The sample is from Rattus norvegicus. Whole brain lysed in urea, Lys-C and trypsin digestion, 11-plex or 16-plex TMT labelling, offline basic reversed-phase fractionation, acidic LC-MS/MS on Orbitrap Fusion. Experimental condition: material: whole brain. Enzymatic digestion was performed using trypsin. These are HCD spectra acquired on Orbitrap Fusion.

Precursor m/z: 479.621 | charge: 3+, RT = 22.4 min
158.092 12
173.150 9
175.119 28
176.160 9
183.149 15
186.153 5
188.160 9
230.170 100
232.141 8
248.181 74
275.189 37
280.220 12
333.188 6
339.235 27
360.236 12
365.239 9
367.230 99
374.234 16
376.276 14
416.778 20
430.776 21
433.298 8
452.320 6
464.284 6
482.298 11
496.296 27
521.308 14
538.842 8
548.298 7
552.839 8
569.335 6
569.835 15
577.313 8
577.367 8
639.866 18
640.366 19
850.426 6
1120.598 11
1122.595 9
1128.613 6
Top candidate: (tmt)-K(tmt)C(cam)IMLASR - 0.99
PTMs: a TMT 6/10/11-plex tag on the N-terminus, a TMT 6/10/11-plex tag on K1 and carbamidomethylation on C2 | Backbone bonds with an ion: 6 of 7 | Protein's organism: Rattus norvegicus | Observed mass: 1435.841 Da | Order not fixed by the main ion series: A6-S7
Ions assigned: {"y1+": 175.12, "y3+": 333.19, "y5+": 577.31, "y7+": 850.43, "b2++": 374.23, "b3++": 430.78, "b4++": 496.30, "b5++": 552.84, "y1-NH3+": 158.09, "cleaved tag": 230.17}